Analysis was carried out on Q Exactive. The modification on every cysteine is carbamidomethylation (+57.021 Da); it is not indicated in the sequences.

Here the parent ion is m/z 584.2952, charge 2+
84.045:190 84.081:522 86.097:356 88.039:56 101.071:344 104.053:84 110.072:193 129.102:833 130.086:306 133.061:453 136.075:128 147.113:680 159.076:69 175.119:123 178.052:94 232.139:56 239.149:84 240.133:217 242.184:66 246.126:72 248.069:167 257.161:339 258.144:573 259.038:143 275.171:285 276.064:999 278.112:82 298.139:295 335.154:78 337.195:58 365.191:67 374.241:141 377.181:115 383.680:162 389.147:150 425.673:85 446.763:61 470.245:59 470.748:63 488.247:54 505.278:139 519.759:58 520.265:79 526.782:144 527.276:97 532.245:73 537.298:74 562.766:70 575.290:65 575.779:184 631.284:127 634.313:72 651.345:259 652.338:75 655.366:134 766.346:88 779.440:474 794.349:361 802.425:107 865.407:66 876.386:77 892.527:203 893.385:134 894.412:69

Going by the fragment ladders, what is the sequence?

The precursor appears at m/z 584.2952 with charge 2+; its neutral mass is 1166.576 Da.

y series, read from the C-terminus, beginning at water plus a proton (19.018):
y1 147.113: +128.095 = K
y2 275.171: +128.058 = Q
y3 374.241: +99.070 = V
y4 537.298: +163.057 = Y
y5 651.345: +114.047 = N
y6 779.440: +128.095 = K
y7 892.527: +113.087 = L/I
Last y ion to MH+: 275.06 = a gap that could be C(+57.02) + D

Reading from the N-terminal end, the b series starts at a proton (1.007):
b2 276.064: +275.057 = a gap that could be C(+57.02) + D
b3 389.147: +113.083 = L/I
b5 631.284: +242.137 = a gap that could be E + L/I, or K + N
b6 794.349: +163.065 = Y
Gap from the last b ion to MH+ - H2O: 355.22 = an open gap

Combined: [275.057 Da]LKNYVQK. These steps give only the mass of each gap. Any L could be I.

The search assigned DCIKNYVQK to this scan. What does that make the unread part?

275.057 Da is DC(cam), whose residues add up to 275.058.
Whole peptide: calculated 1166.575 Da, measured 1166.576.

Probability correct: 0.99
Identified fragments:
* 276.064 = b2
* 129.102 = y1-H2O
* 147.113 = y1
* 258.144 = y2-NH3
* 84.081 = imm K-NH3
* 779.440 = y6
* 794.349 = b6
* 86.097 = imm L/I
* 101.071 = imm Q
* 257.161 = y2-H2O
* 130.086 = y1-NH3
* 275.171 = y2
* 651.345 = y5
* 892.527 = y7
* 84.045 = imm Q-NH3
* 575.779 = precursor-NH3^2
* 248.069 = a2
* 389.147 = b3
* 526.782 = y8^2
* 374.241 = y3
* 505.278 = KNYV internal
* 136.075 = imm Y
* 631.284 = b5
* 377.181 = NYV internal
* 527.276 = y8^2 isotope
* 766.346 = a6
* 278.112 = NY internal
* 876.386 = b7-NH3
* 652.338 = y5 isotope
* 537.298 = y4
* 634.313 = y5-NH3
* 242.184 = IK internal
* 575.290 = precursor-H2O^2
* 446.763 = y7^2
* 88.039 = a1